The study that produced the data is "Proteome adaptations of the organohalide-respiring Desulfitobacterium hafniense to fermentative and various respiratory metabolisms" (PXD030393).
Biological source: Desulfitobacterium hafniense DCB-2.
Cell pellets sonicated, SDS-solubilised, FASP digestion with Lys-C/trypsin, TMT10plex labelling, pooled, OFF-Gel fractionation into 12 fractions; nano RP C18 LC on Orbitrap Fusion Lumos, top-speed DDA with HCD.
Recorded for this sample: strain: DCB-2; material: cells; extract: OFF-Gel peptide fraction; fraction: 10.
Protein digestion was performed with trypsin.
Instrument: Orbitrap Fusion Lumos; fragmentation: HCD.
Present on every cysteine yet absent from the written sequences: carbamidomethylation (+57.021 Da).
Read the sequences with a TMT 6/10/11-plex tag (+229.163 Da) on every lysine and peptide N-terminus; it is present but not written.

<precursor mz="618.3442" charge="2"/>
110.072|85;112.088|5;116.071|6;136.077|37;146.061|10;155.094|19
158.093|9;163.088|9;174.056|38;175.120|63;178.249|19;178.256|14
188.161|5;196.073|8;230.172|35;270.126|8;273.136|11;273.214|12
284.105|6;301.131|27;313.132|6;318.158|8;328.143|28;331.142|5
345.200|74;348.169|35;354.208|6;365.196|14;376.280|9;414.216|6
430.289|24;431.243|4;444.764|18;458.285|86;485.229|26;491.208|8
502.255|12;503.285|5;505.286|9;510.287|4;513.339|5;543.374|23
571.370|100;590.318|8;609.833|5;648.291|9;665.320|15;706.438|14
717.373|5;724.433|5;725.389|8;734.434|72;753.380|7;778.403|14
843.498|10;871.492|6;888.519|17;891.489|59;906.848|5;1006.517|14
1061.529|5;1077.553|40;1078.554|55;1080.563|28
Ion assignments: y1+ = 175.12 | y2+ = 365.20 | y3+ = 502.26 | y4+ = 665.32 | y5+ = 778.40 | y6+ = 891.49 | b1+ = 345.20 | b2+ = 458.29 | b3+ = 571.37 | b4+ = 734.43 | b5+ = 871.49 | y1-NH3+ = 158.09 | y2-NH3+ = 348.17 | y3-NH3+ = 485.23 | y4-NH3+ = 648.29 | a2+ = 430.29 | a3+ = 543.37 | a4+ = 706.44 | a5+ = 843.50 | p-NH3++ = 609.83 | internal YH-CO = 273.14 | internal YH = 301.13 | internal HW[Trp->Kynurenin] = 328.14 | internal IYH = 414.22 | internal YHW[Trp->Kynurenin] = 491.21 | H immonium = 110.07 | R-NH3 immonium = 112.09 | Y immonium = 136.08 | intact tag = 230.17
Candidates, best first:
1. DLIYHW[Trp->Kynurenin]R, highly likely, 90%
Modifications: oxidation to kynurenine on W6; Elemental formula: C55[13C]4H87N14[15N]O14; Precursor mass error: +6.2 ppm; Share of listed intensity explained: 68%; Cleavages seen: 6 of 6; Source protein: Type III pantothenate kinase (coaX, B8FZE5); Protein positions: 21-27; Taxon: Desulfitobacterium hafniense